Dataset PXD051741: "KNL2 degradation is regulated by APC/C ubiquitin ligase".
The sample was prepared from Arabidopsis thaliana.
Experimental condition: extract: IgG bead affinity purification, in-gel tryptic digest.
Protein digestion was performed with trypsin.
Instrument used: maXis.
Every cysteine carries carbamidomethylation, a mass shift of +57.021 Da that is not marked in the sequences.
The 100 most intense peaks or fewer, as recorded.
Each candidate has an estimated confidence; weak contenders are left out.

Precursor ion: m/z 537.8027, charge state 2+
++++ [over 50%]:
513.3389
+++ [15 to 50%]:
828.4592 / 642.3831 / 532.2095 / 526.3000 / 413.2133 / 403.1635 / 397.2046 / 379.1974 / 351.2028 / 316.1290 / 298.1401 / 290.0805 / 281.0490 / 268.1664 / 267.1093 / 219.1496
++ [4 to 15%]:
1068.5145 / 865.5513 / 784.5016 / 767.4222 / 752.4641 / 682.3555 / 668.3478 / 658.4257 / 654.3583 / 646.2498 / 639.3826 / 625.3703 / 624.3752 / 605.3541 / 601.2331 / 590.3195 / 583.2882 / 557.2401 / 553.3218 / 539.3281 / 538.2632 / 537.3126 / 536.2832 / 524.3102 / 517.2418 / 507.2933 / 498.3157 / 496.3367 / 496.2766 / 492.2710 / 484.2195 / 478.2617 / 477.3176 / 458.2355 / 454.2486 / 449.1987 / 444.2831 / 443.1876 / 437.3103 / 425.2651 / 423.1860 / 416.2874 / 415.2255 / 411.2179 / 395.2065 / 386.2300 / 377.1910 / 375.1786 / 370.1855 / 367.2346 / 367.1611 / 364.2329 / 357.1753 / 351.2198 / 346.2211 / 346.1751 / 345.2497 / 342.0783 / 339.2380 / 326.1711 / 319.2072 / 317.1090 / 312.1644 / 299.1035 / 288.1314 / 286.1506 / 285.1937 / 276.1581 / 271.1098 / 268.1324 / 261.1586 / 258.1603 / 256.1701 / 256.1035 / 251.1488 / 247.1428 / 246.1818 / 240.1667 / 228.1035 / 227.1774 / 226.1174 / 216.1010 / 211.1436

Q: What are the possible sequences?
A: FVWEPAVVK (99%)

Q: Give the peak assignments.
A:
246.1818 y2
345.2497 y3
416.2874 y4
513.3389 y5
642.3831 y6
828.4592 y7
247.1428 b2
624.3752 y6-H2O
219.1496 a2
268.1664 int. PAV
298.1401 int. EPA
367.2346 int. PAVV
484.2195 int. WEPA

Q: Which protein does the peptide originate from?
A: T-complex protein 1 subunit eta (CCT7, Q9SF16), residues 497 to 505.

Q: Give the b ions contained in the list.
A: b2.